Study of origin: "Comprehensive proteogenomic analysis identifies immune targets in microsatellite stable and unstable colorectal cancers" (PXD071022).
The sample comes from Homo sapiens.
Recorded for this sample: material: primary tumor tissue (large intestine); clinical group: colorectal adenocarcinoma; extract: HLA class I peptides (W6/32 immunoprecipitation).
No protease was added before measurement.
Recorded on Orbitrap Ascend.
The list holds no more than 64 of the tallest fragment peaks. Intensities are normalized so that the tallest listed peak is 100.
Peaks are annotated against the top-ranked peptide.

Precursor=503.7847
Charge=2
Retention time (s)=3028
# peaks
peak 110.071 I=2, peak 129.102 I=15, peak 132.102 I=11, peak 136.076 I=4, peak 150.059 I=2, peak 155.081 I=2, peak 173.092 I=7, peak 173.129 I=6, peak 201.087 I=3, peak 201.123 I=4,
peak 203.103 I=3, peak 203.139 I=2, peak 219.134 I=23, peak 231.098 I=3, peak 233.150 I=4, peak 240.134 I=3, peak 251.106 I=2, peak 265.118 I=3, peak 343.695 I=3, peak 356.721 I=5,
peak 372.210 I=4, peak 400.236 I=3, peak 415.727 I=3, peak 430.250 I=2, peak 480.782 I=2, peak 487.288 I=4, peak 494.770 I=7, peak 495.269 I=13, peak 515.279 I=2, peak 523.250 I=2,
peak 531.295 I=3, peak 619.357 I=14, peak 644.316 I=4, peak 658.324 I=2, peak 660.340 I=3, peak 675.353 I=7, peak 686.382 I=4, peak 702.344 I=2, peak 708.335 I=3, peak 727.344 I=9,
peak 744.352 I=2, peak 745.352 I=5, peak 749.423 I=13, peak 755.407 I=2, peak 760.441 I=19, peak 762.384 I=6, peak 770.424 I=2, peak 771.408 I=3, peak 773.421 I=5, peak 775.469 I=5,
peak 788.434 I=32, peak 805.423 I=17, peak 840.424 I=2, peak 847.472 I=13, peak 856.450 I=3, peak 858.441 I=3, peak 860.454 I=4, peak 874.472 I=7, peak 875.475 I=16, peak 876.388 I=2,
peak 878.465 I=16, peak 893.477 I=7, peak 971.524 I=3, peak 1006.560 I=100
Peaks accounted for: y1 at 132.102; y2 at 219.134; y7 at 749.423; y8 at 878.465; b4 at 487.288; b6 at 675.353; b7 at 788.434; y2-H2O at 201.123; y8-H2O at 860.454; b2-H2O at 240.134; b6-NH3 at 658.324; b7-H2O at 770.424; b7-NH3 at 771.408; b8-NH3 at 858.441; a7 at 760.441; p-NH3^2 at 495.269; p at 1006.560; internal KGMI at 430.250
Proposed sequence: KETKGMISL
Match probability: 99%
Modifications: none
Chemical formula: C43H79N11O14S
Monoisotopic mass: 1005.5529 Da
Explained intensity: 54%
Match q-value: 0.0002
Protein match: 55 kDa erythrocyte membrane protein (MPP1, Q00013)
Protein positions: 138-146
Taxon: Homo sapiens
Order taken from the database: T3-K4, G5-M6